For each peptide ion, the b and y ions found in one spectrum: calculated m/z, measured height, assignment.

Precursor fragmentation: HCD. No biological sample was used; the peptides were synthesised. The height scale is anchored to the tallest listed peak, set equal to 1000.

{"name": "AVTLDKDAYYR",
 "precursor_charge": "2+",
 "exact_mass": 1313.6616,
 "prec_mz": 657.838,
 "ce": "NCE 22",
 "msms": [[171.113, 119, "b2"], [175.119, 66, "y1"], [272.160, 175, "b3"], [338.182, 39, "y2"], [385.245, 37, "b4"], [408.206, 18, "y6++"], [465.719, 18, "y7++"], [500.271, 118, "b5"], [501.246, 44, "y3"], [522.261, 130, "y8++"], [572.283, 224, "y4"], [572.785, 1000, "y9++"], [622.320, 106, "y10++"], [628.366, 15, "b6"], [687.310, 210, "y5"], [743.393, 167, "b7"], [814.430, 30, "b8"], [815.405, 185, "y6"], [930.432, 242, "y7"], [977.494, 36, "b9"], [1043.516, 100, "y8"], [1140.557, 32, "b10"], [1144.563, 173, "y9"]]}

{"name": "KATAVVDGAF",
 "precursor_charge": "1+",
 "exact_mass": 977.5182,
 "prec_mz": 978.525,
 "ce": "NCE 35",
 "msms": [[166.086, 55, "y1"], [200.139, 232, "b2"], [237.123, 21, "y2"], [294.145, 15, "y3"], [301.187, 233, "b3"], [372.224, 437, "b4"], [409.172, 35, "y4"], [471.293, 1000, "b5"], [508.240, 44, "y5"], [570.361, 538, "b6"], [607.309, 26, "y6"], [685.388, 448, "b7"], [742.409, 107, "b8"], [813.446, 279, "b9"]]}

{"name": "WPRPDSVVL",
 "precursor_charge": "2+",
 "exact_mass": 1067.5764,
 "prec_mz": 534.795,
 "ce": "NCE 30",
 "msms": [[132.102, 525, "y1"], [231.170, 218, "y2"], [370.180, 38, "b6++"], [419.714, 104, "b7++"], [469.248, 81, "b8++"], [652.320, 64, "b5"], [739.352, 182, "b6"], [838.421, 1000, "b7"], [882.504, 66, "y8"], [937.489, 386, "b8"]]}

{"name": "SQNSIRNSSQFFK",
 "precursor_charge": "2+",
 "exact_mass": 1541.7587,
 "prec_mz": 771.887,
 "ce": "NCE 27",
 "msms": [[147.113, 498, "y1"], [216.098, 334, "b2"], [294.181, 941, "y2"], [441.250, 548, "y3"], [487.736, 83, "b9++"], [551.765, 440, "b10++"], [569.308, 106, "y4"], [625.300, 444, "b11++"], [656.340, 135, "y5"], [664.341, 204, "y11++"], [686.358, 84, "b6"], [698.834, 68, "b12++"], [728.371, 109, "y12++"], [857.415, 91, "y7"], [887.433, 125, "b8"], [974.465, 217, "b9"], [1013.516, 107, "y8"], [1102.524, 818, "b10"], [1213.632, 92, "y10"], [1249.592, 1000, "b11"], [1327.675, 139, "y11"], [1396.660, 522, "b12"]]}

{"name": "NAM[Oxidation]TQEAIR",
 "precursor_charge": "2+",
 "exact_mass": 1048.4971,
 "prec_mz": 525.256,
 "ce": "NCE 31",
 "msms": [[175.119, 195, "y1"], [186.087, 184, "b2"], [288.203, 105, "y2"], [333.123, 192, "b3"], [359.198, 12, "y6++"], [359.240, 186, "y3"], [432.716, 113, "y7++"], [434.170, 12, "b4"], [468.234, 56, "y8++"], [488.283, 319, "y4"], [562.229, 8, "b5"], [616.341, 373, "y5"], [717.389, 1000, "y6"], [864.424, 408, "y7"]]}